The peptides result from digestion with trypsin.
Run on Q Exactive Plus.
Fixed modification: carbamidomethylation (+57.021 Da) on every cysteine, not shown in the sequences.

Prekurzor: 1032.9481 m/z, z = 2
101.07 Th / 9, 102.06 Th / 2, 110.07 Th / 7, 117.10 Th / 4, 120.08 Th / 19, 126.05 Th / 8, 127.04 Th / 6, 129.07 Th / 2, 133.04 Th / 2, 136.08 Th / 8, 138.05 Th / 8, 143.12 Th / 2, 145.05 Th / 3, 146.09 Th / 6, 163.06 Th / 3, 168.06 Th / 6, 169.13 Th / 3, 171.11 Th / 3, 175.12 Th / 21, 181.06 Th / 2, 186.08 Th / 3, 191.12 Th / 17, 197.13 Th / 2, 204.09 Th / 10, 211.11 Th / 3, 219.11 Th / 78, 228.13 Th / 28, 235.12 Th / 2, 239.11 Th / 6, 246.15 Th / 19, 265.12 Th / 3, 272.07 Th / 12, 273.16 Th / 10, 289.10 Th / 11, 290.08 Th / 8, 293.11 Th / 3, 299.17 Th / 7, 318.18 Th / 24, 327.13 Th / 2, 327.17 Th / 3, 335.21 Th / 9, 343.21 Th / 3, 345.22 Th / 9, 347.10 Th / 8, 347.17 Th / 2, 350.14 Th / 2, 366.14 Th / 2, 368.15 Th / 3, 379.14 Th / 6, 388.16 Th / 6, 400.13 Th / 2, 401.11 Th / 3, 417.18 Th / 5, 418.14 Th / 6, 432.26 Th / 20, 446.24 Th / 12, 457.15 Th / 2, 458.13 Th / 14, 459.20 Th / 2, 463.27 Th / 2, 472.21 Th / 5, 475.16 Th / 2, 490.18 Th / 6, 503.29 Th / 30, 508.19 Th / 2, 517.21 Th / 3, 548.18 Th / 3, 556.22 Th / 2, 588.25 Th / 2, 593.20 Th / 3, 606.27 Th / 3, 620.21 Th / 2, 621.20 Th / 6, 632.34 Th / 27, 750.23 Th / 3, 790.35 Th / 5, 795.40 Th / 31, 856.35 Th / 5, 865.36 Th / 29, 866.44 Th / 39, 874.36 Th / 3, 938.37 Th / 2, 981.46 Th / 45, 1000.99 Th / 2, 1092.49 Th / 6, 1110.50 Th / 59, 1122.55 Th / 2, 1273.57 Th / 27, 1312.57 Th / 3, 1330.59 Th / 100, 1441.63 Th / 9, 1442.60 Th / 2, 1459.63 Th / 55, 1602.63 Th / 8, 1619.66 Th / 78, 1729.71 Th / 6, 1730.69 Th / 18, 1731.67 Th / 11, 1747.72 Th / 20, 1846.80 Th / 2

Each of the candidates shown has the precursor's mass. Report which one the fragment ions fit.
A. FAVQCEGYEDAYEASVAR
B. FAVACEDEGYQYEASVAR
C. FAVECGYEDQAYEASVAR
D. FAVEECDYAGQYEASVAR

FAVQCEGYEDAYEASVAR, candidate A.

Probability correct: 99%
Peak assignments: 175.12 = y1+, 246.15 = y2+, 345.22 = y3+, 432.26 = y4+, 503.29 = y5+, 632.34 = y6+, 795.40 = y7+, 866.44 = y8+, 981.46 = y9+, 1110.50 = y10+, 1273.57 = y11+, 1330.59 = y12+, 1459.63 = y13+, 1619.66 = y14+, 1747.72 = y15+, 874.36 = y15++, 1846.80 = y16+, 219.11 = b2+, 318.18 = b3+, 446.24 = b4+, 606.27 = b5+, 1092.49 = y10-H2O+, 1312.57 = y12-H2O+, 1441.63 = y13-H2O+, 1442.60 = y13-NH3+, 1602.63 = y14-NH3+, 1729.71 = y15-H2O+, 1730.69 = y15-NH3+, 865.36 = y15-H2O++, 938.37 = b8-NH3+, 191.12 = a2+, 143.12 = internal AV-CO, 171.11 = internal AV, 228.13 = internal VQ, 265.12 = internal YE-CO, 272.07 = internal CE-H2O, 289.10 = internal QC, 290.08 = internal CE, 293.11 = internal YE, 299.17 = internal AVQ, 347.10 = internal CEG, 388.16 = internal VQC, 400.13 = internal QCE-H2O, 418.14 = internal QCE, 459.20 = internal AVQC, 475.16 = internal QCEG, 517.21 = internal VQCE, 101.07 = Q immonium, 102.06 = E immonium, 120.08 = F immonium, 133.04 = C(cam) immonium, 136.08 = Y immonium